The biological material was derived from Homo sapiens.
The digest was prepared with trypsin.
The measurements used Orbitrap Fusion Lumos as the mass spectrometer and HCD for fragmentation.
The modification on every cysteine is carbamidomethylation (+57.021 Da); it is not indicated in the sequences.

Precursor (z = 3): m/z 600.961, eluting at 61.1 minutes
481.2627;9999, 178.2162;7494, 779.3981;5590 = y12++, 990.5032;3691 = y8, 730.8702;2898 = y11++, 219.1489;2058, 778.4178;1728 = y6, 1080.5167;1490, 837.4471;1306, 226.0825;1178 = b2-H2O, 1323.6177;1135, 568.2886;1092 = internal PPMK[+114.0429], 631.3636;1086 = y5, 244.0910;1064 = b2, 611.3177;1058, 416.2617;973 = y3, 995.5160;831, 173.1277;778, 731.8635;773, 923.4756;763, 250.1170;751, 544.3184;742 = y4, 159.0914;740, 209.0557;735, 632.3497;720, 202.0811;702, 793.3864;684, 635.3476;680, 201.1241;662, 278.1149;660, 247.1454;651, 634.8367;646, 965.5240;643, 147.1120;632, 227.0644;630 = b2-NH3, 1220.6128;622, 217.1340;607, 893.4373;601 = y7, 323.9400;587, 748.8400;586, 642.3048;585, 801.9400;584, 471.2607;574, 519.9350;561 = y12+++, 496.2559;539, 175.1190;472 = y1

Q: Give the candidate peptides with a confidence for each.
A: ENPPMK[+114.0429]PDFSQLQR, 0.99